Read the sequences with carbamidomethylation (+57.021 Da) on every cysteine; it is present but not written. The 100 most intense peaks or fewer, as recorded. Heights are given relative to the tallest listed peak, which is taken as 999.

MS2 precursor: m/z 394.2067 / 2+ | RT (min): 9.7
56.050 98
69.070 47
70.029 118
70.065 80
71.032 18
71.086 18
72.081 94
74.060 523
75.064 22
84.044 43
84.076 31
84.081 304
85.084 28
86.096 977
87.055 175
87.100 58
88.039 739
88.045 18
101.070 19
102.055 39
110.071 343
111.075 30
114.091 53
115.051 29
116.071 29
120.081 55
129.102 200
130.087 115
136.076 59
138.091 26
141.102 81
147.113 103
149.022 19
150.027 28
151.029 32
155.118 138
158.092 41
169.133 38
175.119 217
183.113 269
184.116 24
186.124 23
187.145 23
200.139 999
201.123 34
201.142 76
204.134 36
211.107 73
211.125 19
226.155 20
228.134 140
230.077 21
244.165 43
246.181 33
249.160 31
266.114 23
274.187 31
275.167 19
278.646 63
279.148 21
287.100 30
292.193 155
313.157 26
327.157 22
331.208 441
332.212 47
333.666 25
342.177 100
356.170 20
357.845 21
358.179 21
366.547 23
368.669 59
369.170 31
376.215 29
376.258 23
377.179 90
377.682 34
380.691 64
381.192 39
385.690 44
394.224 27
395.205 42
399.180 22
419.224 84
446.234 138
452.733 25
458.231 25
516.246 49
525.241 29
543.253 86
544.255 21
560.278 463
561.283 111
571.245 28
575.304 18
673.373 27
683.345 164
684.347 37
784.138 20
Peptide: NLNDGVR
Confidence: near certain, 99%
Modified residues: none
Monoisotopic mass: 786.3984 Da
Explained intensity: 52%
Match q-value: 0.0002
Order not shown by the fragments: N1-L2
Peaks accounted for: 72.081 = imm V | 86.096 = imm L/I | 87.055 = a1+ | 87.100 = imm L/I iso1 | 88.039 = imm D | 158.092 = y1-NH3+ | 175.119 = y1+ | 200.139 = a2+ | 201.142 = a2+ iso1 | 211.107 = b2-NH3+ | 228.134 = b2+ | 230.077 = int. ND | 274.187 = y2+ | 287.100 = int. NDG | 331.208 = y3+ | 332.212 = y3+ iso1 | 342.177 = b3+ | 385.690 = prec-NH3++ | 446.234 = y4+ | 543.253 = y5-NH3+ | 544.255 = y5-NH3+ iso1 | 560.278 = y5+ | 561.283 = y5+ iso1

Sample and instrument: Sample conditions: organism: Arabidopsis thaliana; strain: Columbia; material: native 2D gel piece of submerged culture medium; genotype: wild type; medium: B5 liquid medium with 1% sucrose; extract: in-gel Lys-C/trypsin digest. Proteins were digested with trypsin. Spectra were recorded on Q Exactive using HCD fragmentation.